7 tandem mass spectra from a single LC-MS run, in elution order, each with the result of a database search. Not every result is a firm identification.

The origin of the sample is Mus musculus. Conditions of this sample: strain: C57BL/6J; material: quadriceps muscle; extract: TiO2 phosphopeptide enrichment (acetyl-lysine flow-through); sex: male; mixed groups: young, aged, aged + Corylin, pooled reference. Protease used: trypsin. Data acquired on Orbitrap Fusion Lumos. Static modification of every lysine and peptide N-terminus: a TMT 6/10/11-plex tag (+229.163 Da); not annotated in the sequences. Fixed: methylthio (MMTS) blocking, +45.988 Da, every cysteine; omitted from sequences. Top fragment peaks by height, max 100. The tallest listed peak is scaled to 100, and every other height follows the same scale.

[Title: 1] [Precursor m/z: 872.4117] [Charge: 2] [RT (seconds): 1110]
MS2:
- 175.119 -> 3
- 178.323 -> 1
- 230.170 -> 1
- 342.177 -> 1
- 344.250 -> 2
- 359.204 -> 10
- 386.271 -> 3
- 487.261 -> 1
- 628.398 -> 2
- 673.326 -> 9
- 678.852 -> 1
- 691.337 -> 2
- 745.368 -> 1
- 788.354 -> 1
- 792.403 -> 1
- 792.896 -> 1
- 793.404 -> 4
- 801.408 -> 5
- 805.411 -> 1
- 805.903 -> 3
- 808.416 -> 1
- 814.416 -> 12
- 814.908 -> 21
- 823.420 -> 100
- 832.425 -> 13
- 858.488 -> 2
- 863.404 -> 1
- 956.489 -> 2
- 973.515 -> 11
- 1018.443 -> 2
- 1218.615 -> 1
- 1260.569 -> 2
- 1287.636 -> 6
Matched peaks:
175.119 → y(1)
359.204 → y(3)
386.271 → b(1)
628.398 → b(3)
858.488 → b(5)
973.515 → b(6)
487.261 → b(6)²⁺
1218.615 → b(9)
342.177 → y(3)-NH3
673.326 → y(7)-H3PO4
788.354 → y(8)-H3PO4
1018.443 → y(10)-H3PO4
1260.569 → y(12)-H3PO4
956.489 → b(6)-NH3
1287.636 → b(10)-H3PO4
823.420 → precursor-H3PO4²⁺
863.404 → precursor-H2O²⁺
230.170 → cleaved tag
Proposed sequence: RLETEDTSGS(+79.97)PSR (95%)
Formula: C64[13C]4H116N20[15N]O30P; Precursor neutral mass: 1742.809 Da

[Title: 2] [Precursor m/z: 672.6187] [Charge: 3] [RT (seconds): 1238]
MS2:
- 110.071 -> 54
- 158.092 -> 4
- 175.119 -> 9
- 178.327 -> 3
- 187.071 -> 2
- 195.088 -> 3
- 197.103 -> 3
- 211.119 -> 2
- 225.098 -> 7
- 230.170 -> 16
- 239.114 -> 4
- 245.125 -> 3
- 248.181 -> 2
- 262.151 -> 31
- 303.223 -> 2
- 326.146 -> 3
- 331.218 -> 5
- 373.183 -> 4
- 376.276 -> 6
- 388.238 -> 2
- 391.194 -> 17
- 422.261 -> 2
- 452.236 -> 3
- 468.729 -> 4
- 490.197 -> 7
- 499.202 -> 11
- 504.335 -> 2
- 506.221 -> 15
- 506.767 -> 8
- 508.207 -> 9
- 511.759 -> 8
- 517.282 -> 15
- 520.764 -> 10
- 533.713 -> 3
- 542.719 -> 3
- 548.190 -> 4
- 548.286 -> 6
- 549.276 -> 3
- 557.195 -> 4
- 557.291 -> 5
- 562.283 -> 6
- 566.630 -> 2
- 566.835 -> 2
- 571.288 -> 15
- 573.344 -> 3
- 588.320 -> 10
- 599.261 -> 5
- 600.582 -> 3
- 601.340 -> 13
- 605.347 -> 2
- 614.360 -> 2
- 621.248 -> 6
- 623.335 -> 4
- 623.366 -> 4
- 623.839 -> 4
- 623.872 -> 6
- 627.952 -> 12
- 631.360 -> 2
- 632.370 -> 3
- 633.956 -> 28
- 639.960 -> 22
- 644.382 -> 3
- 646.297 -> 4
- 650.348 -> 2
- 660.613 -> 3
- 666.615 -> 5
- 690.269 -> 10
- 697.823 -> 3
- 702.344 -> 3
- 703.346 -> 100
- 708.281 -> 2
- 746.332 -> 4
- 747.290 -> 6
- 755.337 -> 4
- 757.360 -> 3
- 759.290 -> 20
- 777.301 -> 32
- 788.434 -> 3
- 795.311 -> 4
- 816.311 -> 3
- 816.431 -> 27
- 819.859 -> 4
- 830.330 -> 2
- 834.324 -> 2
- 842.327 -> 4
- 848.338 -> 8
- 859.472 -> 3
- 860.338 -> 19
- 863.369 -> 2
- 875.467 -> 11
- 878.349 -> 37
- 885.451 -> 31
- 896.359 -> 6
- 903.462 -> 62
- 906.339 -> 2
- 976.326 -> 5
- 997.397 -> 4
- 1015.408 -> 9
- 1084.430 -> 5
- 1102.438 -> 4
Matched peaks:
175.119 → y(1)
262.151 → y(2)
391.194 → y(3)
506.221 → y(4)
621.248 → y(5)
708.281 → y(6)
976.326 → y(8)
557.195 → y(9)²⁺
331.218 → b(1)
388.238 → b(2)
517.282 → b(3)
588.320 → b(4)
703.346 → b(5)
816.431 → b(6)
903.462 → b(7)
520.764 → b(8)²⁺
571.288 → b(9)²⁺
158.092 → y(1)-NH3
245.125 → y(2)-NH3
373.183 → y(3)-H2O
690.269 → y(6)-H2O
777.301 → y(7)-H3PO4
878.349 → y(8)-H3PO4
1015.408 → y(9)-H3PO4
508.207 → y(9)-H3PO4²⁺
548.190 → y(9)-H2O²⁺
1102.438 → y(10)-H3PO4
885.451 → b(7)-H2O
511.759 → b(8)-H2O²⁺
562.283 → b(9)-H2O²⁺
303.223 → a(1)
788.434 → a(6)
875.467 → a(7)
639.960 → precursor-H3PO4³⁺
666.615 → precursor-H2O³⁺
187.071 → internal-GE
197.103 → internal-SH-CO
211.119 → internal-HT-CO
225.098 → internal-SH
239.114 → internal-HT
326.146 → internal-SHT
110.071 → imm(H)
230.170 → cleaved tag
Proposed sequence: TGEADLSHTS(+79.97)SDDESR (40%) / TGEADLSHT(+79.97)SSDDESR (30%) / TGEADLSHTSS(+79.97)DDESR (30%)
The fragments leave the site open.
Precursor neutral mass: 2014.834 Da

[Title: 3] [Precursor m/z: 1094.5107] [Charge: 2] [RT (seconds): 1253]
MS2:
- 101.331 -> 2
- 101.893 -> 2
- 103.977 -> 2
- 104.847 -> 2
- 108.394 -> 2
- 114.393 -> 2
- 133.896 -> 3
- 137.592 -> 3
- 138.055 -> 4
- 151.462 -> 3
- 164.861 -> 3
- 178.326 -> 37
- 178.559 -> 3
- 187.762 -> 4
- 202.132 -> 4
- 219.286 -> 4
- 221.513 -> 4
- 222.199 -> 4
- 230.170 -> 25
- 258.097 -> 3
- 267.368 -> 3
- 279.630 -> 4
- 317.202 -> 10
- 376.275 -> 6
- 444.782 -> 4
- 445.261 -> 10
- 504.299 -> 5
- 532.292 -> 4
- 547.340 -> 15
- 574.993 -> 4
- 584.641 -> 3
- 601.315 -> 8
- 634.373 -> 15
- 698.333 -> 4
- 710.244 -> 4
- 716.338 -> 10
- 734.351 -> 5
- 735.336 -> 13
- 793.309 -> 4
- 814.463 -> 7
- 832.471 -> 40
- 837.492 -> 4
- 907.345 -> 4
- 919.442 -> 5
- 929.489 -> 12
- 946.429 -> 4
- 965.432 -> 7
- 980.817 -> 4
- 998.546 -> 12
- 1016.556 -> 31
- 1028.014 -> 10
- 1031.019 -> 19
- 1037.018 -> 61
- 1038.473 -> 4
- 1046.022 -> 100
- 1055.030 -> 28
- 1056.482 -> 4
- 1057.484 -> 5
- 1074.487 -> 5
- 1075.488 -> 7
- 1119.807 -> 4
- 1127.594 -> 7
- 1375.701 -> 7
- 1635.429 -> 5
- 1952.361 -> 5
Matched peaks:
376.275 → y(1)
547.340 → y(4)
634.373 → y(5)
832.471 → y(7)
1016.556 → y(9)
317.202 → b(1)
445.261 → b(2)
532.292 → b(3)
734.351 → b(5)
814.463 → y(7)-H2O
998.546 → y(9)-H2O
1127.594 → y(10)-NH3
601.315 → b(4)-H2O
716.338 → b(5)-H2O
946.429 → b(7)-H3PO4
1074.487 → b(8)-H3PO4
504.299 → a(3)
230.170 → cleaved tag
Proposed sequence: SQSSDT(+79.97)EQPSPTSGGGK (90%) / SQSS(+79.97)DTEQPSPTSGGGK (10%)
The fragments leave the site open.
Formula: C80[13C]8H145N22[15N]2O38P; Precursor neutral mass: 2187.007 Da

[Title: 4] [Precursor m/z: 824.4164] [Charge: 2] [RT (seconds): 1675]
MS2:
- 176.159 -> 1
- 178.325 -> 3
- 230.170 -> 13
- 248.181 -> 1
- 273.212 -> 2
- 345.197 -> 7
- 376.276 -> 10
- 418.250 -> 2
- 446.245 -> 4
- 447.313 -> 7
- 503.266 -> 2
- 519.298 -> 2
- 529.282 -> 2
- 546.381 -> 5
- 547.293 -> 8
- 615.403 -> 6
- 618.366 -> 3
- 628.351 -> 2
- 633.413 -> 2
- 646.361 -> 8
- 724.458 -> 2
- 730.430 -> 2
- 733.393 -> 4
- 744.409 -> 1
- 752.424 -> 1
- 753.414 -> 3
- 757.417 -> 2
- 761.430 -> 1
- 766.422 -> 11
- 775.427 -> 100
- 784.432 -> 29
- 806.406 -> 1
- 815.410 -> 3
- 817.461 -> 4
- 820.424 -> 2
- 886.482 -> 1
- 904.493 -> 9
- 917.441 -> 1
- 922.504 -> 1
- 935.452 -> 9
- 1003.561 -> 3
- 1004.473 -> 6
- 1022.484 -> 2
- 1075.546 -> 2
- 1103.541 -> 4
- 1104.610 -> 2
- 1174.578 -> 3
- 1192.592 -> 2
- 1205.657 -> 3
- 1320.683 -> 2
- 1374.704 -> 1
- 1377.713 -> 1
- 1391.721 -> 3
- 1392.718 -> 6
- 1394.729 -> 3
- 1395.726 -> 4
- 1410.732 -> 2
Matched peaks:
376.276 → y(1)
447.313 → y(2)
546.381 → y(3)
345.197 → b(1)
446.245 → b(2)
547.293 → b(3)
646.361 → b(4)
733.393 → b(5)
820.424 → b(6)
935.452 → b(7)
615.403 → y(4)-H3PO4
730.430 → y(5)-H3PO4
817.461 → y(6)-H3PO4
904.493 → y(7)-H3PO4
1003.561 → y(8)-H3PO4
1104.610 → y(9)-H3PO4
1205.657 → y(10)-H3PO4
529.282 → b(3)-H2O
628.351 → b(4)-H2O
917.441 → b(7)-H2O
1004.473 → b(8)-H3PO4
1103.541 → b(9)-H3PO4
1174.578 → b(10)-H3PO4
418.250 → a(2)
519.298 → a(3)
618.366 → a(4)
775.427 → precursor-H3PO4²⁺
815.410 → precursor-H2O²⁺
230.170 → cleaved tag
Proposed sequence: DTTVSSDS(+79.97)VAK (99%)
Formula: C60[13C]8H117N14[15N]2O28P; Precursor neutral mass: 1646.818 Da

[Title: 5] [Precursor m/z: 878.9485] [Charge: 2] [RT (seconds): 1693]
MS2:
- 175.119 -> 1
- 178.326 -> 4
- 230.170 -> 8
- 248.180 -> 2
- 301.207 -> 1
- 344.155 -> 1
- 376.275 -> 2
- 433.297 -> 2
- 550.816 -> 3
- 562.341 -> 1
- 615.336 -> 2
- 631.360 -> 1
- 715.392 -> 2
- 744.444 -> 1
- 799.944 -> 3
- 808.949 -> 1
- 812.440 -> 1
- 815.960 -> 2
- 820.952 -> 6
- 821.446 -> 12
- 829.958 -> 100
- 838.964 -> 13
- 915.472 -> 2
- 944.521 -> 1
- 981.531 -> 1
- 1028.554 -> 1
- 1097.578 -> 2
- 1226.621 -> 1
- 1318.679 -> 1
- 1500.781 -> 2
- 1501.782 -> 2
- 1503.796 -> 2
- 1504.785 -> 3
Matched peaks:
376.275 → y(1)
433.297 → y(2)
562.341 → y(3)
301.207 → b(1)
715.392 → b(4)
915.472 → b(6)
1028.554 → b(7)
631.360 → y(4)-H3PO4
744.444 → y(5)-H3PO4
944.521 → y(7)-H3PO4
550.816 → y(8)-H3PO4²⁺
615.336 → y(9)-H3PO4²⁺
1097.578 → b(8)-H3PO4
1226.621 → b(9)-H3PO4
829.958 → precursor-H3PO4²⁺
230.170 → cleaved tag
Proposed sequence: AEERAELS(+79.97)EGK (99%)
Formula: C65[13C]8H124N17[15N]2O28P; Precursor neutral mass: 1755.882 Da

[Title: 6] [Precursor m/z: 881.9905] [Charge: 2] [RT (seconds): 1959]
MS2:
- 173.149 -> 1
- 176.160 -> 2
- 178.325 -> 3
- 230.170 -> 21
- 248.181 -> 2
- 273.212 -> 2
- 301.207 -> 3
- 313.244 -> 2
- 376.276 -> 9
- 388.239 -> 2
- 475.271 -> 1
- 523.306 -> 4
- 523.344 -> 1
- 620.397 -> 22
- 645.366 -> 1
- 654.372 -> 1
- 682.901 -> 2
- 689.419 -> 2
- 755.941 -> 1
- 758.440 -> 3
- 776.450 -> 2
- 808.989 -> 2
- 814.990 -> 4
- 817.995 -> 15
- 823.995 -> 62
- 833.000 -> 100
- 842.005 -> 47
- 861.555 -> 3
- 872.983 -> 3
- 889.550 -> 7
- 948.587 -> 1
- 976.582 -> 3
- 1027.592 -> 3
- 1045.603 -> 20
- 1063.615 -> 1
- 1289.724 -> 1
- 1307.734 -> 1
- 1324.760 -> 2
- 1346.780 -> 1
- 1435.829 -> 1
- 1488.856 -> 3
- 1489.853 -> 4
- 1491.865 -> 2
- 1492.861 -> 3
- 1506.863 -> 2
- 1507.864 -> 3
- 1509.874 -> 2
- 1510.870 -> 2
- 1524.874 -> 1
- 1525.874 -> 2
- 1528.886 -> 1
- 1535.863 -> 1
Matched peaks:
376.276 → y(1)
523.344 → y(2)
620.397 → y(3)
301.207 → b(1)
388.239 → b(2)
475.271 → b(3)
889.550 → b(5)
976.582 → b(6)
689.419 → y(4)-H3PO4
776.450 → y(5)-H3PO4
682.901 → y(9)-H3PO4²⁺
1045.603 → b(7)-H3PO4
523.306 → b(7)-H3PO4²⁺
1289.724 → b(9)-H3PO4
645.366 → b(9)-H3PO4²⁺
273.212 → a(1)
861.555 → a(5)
948.587 → a(6)
833.000 → precursor-H3PO4²⁺
872.983 → precursor-H2O²⁺
230.170 → cleaved tag
Proposed sequence: ASSGKSS(+79.97)PFK (99%)
Formula: C67[13C]12H131N15[15N]3O24P; Precursor neutral mass: 1761.966 Da

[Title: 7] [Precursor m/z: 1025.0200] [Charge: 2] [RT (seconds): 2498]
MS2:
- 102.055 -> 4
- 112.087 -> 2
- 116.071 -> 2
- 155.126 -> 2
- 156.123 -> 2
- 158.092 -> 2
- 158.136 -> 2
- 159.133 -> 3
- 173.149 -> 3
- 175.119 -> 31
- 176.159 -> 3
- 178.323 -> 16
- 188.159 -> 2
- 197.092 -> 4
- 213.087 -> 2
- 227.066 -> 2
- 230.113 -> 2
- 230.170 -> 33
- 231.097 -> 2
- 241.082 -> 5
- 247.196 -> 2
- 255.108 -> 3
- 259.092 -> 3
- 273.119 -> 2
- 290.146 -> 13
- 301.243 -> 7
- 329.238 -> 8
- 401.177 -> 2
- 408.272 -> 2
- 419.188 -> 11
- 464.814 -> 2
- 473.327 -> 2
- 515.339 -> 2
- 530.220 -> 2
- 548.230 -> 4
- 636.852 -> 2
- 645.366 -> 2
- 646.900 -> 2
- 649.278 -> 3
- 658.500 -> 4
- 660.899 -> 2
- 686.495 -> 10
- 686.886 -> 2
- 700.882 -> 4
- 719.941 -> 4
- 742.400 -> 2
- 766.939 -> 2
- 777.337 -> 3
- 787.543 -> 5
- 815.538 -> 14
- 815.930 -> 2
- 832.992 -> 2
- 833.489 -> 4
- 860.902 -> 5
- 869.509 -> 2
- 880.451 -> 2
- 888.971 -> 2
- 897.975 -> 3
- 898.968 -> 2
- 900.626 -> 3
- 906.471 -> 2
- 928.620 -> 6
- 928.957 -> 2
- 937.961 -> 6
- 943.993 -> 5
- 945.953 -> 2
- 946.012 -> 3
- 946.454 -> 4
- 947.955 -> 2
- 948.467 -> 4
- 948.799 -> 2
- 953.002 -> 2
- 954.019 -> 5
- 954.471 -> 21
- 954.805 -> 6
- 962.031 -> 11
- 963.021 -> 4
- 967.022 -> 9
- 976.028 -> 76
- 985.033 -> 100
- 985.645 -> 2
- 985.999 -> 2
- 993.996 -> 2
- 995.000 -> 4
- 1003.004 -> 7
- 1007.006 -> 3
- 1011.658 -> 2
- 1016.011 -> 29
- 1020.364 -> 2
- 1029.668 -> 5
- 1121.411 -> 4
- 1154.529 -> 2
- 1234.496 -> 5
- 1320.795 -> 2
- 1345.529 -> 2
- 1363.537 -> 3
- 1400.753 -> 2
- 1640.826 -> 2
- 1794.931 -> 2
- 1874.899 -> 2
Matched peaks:
175.119 → y(1)
290.146 → y(2)
419.188 → y(3)
548.230 → y(4)
649.278 → y(5)
777.337 → y(6)
1020.364 → y(7)
1121.411 → y(8)
1234.496 → y(9)
1363.537 → y(10)
860.902 → y(11)²⁺
329.238 → b(1)
686.495 → b(2)
815.538 → b(3)
928.620 → b(4)
1029.668 → b(5)
636.852 → b(6)²⁺
1400.753 → b(7)
700.882 → b(7)²⁺
815.930 → b(9)²⁺
880.451 → b(10)²⁺
1874.899 → b(11)
937.961 → b(11)²⁺
158.092 → y(1)-NH3
273.119 → y(2)-NH3
401.177 → y(3)-H2O
530.220 → y(4)-H2O
1345.529 → y(10)-H2O
1011.658 → b(5)-H2O
742.400 → b(8)-H2O²⁺
928.957 → b(11)-H2O²⁺
301.243 → a(1)
658.500 → a(2)
787.543 → a(3)
900.626 → a(4)
976.028 → precursor-H3PO4²⁺
1016.011 → precursor-H2O²⁺
213.087 → internal-TE-H2O
230.113 → internal-QT
231.097 → internal-TE
241.082 → internal-EE-H2O
259.092 → internal-EE
102.055 → imm(E)
112.087 → imm(R-NH3)
230.170 → cleaved tag
Proposed sequence: VKELTY(+79.97)QTEEDR (99%)
Formula: C80[13C]8H144N19[15N]2O32P; Precursor neutral mass: 2048.025 Da